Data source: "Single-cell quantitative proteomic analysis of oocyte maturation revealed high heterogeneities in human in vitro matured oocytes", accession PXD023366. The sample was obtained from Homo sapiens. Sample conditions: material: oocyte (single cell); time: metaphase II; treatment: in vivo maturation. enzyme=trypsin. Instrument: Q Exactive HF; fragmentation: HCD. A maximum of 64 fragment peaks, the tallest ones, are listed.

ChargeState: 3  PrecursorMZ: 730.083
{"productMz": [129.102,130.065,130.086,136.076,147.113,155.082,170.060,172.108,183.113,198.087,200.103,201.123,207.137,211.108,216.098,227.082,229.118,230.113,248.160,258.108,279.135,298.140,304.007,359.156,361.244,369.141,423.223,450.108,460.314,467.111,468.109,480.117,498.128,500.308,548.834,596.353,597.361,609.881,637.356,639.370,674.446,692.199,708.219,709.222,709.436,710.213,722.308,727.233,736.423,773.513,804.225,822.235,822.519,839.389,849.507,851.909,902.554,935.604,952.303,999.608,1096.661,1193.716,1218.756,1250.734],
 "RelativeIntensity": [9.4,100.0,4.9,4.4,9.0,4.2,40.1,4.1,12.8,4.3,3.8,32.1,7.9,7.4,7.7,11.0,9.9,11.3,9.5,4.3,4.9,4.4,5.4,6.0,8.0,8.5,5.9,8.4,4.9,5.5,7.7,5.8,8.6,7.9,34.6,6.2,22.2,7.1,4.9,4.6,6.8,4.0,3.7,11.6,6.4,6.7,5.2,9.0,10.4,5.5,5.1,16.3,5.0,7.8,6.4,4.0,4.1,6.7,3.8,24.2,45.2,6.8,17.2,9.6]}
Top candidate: QAADLTQELPSVLLLHQLAK
ID confidence: 90%
Modified residues: none; Matched intensity: 18%; Backbone bonds with an ion: 7 of 19; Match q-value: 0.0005; From protein: Beta-1,3-glucosyltransferase (B3GLCT, Q6Y288); Position in protein: 84-103; Protein's organism: Homo sapiens; Observed mass: 2187.227 Da
Peaks accounted for: 129.102 (y1-H2O), 130.086 (y1-NH3), 147.113 (y1), 172.108 (a2), 200.103 (b2), 201.123 (y2-NH3), 369.141 (b4-NH3), 596.353 (y5), 609.881 (y11^2), 709.436 (y6), 822.519 (y7), 839.389 (b8-H2O), 935.604 (y8), 1218.756 (y11)